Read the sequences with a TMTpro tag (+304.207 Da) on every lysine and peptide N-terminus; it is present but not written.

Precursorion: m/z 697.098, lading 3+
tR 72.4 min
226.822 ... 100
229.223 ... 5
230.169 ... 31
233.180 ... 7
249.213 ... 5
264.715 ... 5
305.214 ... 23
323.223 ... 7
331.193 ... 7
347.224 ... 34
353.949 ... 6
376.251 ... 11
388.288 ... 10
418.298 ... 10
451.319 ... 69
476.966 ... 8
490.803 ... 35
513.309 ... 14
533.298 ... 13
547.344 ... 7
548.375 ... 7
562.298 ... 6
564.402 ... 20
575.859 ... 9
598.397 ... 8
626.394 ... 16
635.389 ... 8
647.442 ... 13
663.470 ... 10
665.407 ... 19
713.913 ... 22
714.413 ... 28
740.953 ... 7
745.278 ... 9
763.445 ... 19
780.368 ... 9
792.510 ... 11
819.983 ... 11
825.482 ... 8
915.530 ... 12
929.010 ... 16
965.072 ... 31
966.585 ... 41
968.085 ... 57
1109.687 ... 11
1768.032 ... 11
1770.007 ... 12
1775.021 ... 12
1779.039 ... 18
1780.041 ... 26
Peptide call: AGKDLGFEVIK (confident)
Modifications: only the fixed ones
Elemental formula: C78[13C]21H164N16[15N]6O25
Intensity explained: 32%
Bond coverage: 8 of 10
What each peak is: 305.21: whole tag, 376.25: b1, 451.32: y1, 490.80: b4++, 547.34: b5++, 564.40: y2, 575.86: b6++, 663.47: y3, 713.91: b8++, 714.41: b8++ 13C, 763.45: b9++, 792.51: y4, 819.98: b10++, 1109.69: y7

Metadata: The peptides result from digestion with trypsin. The mass spectrometer was Orbitrap Fusion Lumos.